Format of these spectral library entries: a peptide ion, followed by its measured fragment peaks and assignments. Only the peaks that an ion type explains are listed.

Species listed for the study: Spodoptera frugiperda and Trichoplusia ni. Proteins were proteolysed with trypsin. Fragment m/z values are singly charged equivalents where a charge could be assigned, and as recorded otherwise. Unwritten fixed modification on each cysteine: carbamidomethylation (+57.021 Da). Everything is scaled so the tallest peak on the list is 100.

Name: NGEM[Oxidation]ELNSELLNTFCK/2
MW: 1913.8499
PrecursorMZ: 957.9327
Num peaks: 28
120.081 32 imm F
129.102 31 y1-H2O
130.086 20 y1-NH3
133.043 16 imm C(cam)
147.113 35 y1
172.072 47 b2
259.075 30 internal EM[Oxidation]-H2O
277.085 60 internal EM[Oxidation]
284.087 19 b3-NH3
301.114 55 b3
307.143 100 y2
334.106 15 internal GEM[Oxidation]
390.168 15 internal M[Oxidation]EL
431.122 17 b4-NH3
448.147 17 b4
454.212 49 y3
555.259 50 y4
560.166 13 b5-NH3
577.188 12 b5
652.279 22 y5-NH3
669.302 76 y5
782.384 53 y6
895.469 37 y7
1024.515 21 y8
1111.543 43 y9
1208.565 28 y10-NH3
1225.589 58 y10
1338.673 27 y11
Probability: 99%

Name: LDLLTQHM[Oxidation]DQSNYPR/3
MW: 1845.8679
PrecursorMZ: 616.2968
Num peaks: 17
110.071 60 imm H
136.076 57 imm Y
175.119 53 y1
201.123 61 a2
229.118 100 b2
272.172 33 y2
275.139 27 y4(2+)
330.143 52 internal QSN
342.202 36 b3
367.172 23 internal TQH
431.192 22 y7-H2O(2+)
636.309 28 y5
764.367 32 y6
879.393 32 y7
962.431 44 y8-CH4SO
1099.491 82 y9-CH4SO
1163.489 41 y9
Probability: 99%

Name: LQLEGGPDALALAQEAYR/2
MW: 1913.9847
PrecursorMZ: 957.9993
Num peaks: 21
175.119 23 y1
213.087 9 internal PD
214.155 8 a2
225.124 23 b2-NH3
242.150 100 b2
355.234 18 b3
357.177 11 internal LEGG
409.219 15 y3
538.265 10 y4
666.320 16 y5
737.357 33 y6
850.440 27 y7
921.479 51 y8
1034.564 30 y9
1105.601 32 y10
1317.681 44 y12
1374.702 25 y13
1431.723 66 y14
1542.753 13 y15-H2O
1560.766 27 y15
1673.848 23 y16
Probability: 99%

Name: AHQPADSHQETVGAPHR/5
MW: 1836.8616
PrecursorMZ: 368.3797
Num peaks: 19
110.072 25 imm H
129.066 6 internal GA
175.119 34 y1
205.119 49 y3(2+)
209.103 58 b2
225.098 7 internal SH
235.119 13 internal PH
266.124 8 internal HQ
312.178 23 y2
319.151 7 b3-H2O
320.133 7 b3-NH3
337.161 83 b3
340.125 7 internal DSH
409.230 75 y3
434.217 7 b4
468.183 10 internal DSHQ
480.267 10 y4
537.289 100 y5
636.360 10 y6
Probability: 99%